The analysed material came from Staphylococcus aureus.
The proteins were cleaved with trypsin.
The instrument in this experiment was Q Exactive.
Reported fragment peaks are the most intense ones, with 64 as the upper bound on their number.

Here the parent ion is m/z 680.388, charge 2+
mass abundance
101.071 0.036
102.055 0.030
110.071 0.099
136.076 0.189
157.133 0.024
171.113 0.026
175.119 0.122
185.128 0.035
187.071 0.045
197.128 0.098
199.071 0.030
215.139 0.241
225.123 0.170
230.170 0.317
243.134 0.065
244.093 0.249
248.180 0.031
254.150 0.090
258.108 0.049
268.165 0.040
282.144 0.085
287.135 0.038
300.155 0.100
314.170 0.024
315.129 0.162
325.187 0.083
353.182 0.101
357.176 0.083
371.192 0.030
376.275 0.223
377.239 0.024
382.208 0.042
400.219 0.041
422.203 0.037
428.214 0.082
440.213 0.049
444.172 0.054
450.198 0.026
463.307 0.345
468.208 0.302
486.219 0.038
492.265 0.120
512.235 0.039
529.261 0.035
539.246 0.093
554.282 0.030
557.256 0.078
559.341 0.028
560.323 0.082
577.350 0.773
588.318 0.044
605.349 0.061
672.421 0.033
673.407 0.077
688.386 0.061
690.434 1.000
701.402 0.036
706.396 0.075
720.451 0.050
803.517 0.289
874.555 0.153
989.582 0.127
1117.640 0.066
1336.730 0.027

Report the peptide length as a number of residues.
The peptide has 11 residues.

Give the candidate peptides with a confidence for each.
ELGADAIINSK[+229.1629]
Posterior probability: 99%

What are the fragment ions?
y1 376.275, y2 463.307, y3 577.350, y4 690.434, y5 803.517, y6 874.555, y7 989.582, y9 1117.640, b2 243.134, b3 300.155, b4 371.192, b5 486.219, b6 557.256, y3-H2O 559.341, y3-NH3 560.323, y4-H2O 672.421, y4-NH3 673.407, b2-H2O 225.123, b3-H2O 282.144, b4-H2O 353.182, b5-H2O 468.208, b6-H2O 539.246, a1 102.055, a2 215.139, a6 529.261, AI-CO internal 157.133, LG internal 171.113, AI internal 185.128, AD internal 187.071, GAD internal 244.093, ADA internal 258.108, GADA internal 315.129, LGAD internal 357.176, tag ion 230.170

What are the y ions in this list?
y1, y2, y3, y4, y5, y6, y7 and y9.

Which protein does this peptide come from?
Alcohol dehydrogenase (adh, Q99W07), residues 204 to 214.